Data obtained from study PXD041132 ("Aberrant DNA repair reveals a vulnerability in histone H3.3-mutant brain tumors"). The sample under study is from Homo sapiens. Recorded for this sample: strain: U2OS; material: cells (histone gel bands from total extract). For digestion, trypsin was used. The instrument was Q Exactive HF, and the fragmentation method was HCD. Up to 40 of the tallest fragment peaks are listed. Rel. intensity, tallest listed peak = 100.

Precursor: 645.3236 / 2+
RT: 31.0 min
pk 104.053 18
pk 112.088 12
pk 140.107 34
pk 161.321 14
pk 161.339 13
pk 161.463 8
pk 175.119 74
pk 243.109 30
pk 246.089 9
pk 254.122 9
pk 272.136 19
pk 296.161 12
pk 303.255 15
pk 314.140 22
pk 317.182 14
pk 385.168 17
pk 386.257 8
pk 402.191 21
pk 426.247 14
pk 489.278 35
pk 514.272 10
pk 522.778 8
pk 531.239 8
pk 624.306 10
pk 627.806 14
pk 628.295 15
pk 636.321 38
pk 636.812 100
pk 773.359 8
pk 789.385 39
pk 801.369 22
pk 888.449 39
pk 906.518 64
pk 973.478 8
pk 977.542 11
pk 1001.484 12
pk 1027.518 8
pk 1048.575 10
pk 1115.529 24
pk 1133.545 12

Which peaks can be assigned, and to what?
175.119,y1 +R
489.278,y4 +SLN
789.385,y7 +GNE
888.449,y8 +V
522.778,y9++ +R
246.089,b2 +MN
402.191,b3 +R
801.369,b7
1001.484,b9 +SL
1115.529,b10 +N
272.136,y2-NH3
1027.518,y9-NH3
514.272,y9-NH3++
385.168,b3-NH3
636.321,prec-H2O++
636.812,prec-NH3++
104.053,Imm-M
112.088,Imm-R-NH3

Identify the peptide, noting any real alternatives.
- MNRVGNESLNR: firm

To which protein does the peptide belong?
DNA-directed RNA polymerase I subunit RPA49 (POLR1E, Q9GZS1), residues 156 to 166.

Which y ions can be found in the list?
y1, y4, y7, y8 and y9.